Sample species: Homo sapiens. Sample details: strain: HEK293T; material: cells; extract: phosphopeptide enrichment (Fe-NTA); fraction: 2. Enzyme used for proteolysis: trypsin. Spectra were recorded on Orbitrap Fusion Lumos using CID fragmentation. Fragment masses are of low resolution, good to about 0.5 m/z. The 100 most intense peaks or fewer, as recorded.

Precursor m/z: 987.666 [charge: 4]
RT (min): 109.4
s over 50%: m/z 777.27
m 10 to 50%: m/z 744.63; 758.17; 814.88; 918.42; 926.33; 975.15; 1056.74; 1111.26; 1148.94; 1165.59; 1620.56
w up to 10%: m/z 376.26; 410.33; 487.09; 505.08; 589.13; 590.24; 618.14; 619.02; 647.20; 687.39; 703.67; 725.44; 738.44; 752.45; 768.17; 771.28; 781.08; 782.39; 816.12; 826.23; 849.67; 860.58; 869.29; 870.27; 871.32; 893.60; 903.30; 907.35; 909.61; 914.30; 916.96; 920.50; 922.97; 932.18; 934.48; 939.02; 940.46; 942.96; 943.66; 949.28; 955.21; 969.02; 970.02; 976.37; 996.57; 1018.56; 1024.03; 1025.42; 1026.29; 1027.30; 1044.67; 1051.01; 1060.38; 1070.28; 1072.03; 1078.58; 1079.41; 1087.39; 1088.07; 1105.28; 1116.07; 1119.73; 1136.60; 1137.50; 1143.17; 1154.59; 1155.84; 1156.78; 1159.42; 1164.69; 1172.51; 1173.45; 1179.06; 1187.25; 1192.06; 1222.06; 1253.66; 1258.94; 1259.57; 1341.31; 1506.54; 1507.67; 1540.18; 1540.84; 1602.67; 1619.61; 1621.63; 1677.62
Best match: [Acetyl]-MDTDLYDEFGNYIGPELDS[Phospho]DEDDDELGRETK[TMT6plex]
Confidence in the match: 0.98
Competing matches: none close
PTMs: acetylation on the N-terminus, phosphorylation on S19 and a TMT 6/10/11-plex tag on K31
Chemical formula: C161[13C]4H245N37[15N]O70PS
Calculated mass: 3946.6343 Da
Matched intensity: 45%
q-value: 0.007
Protein's organism: Homo sapiens
Precursor neutral mass: 3946.635 Da
Order taken from the database: M1-D4, D7-E8, N11-Y12, P15-D18, S19-T30
Identified fragments: 376.26 [y1], 505.08 [b4], 618.14 [b5], 619.02 [b5 M+1], 744.63 [y18-H3PO4^3 or y4-H2O], 758.17 [y17^3], 777.27 [y18^3], 814.88 [y19^3], 860.58 [y13-H3PO4^2], 907.35 [y21^3], 909.61 [y13^2], 926.33 [y22^3], 1025.42 [b8], 1056.74 [y25^3], 1111.26 [y26^3], 1136.60 [y17^2], 1164.69 [y18^2], 1506.54 [b12], 1619.61 [b13]